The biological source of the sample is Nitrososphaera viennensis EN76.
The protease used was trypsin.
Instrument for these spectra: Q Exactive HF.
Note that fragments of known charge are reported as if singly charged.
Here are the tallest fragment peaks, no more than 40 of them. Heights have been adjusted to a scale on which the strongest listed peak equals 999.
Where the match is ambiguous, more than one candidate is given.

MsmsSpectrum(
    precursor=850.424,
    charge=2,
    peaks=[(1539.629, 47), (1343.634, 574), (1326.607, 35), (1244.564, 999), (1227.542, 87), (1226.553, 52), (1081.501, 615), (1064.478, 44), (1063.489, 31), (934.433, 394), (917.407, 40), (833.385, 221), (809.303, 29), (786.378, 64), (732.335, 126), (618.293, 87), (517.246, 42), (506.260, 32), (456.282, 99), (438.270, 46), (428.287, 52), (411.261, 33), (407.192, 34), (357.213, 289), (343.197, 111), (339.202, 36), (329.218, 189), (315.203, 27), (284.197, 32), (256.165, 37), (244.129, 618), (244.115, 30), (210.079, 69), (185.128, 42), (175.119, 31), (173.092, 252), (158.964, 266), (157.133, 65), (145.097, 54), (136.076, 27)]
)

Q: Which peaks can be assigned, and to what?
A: [(175.119, "y1"), (517.246, "y4"), (618.293, "y5"), (732.335, "y6"), (833.385, "y7"), (934.433, "y8"), (1081.501, "y9"), (1244.564, "y10"), (1343.634, "y11"), (173.092, "b2"), (244.129, "b3"), (357.213, "b4"), (456.282, "b5"), (917.407, "y8-NH3"), (1063.489, "y9-H2O"), (1064.478, "y9-NH3"), (1226.553, "y10-H2O"), (1227.542, "y10-NH3"), (1326.607, "y11-NH3"), (339.202, "b4-H2O"), (438.270, "b5-H2O"), (145.097, "a2"), (329.218, "a4"), (428.287, "a5"), (157.133, "internal-AI-CO"), (185.128, "internal-AI"), (256.165, "internal-AAI"), (284.197, "internal-AIV"), (136.076, "imm(Y)")]

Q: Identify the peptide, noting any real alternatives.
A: TAAIVYFTTNTNNNR [firm, 99%]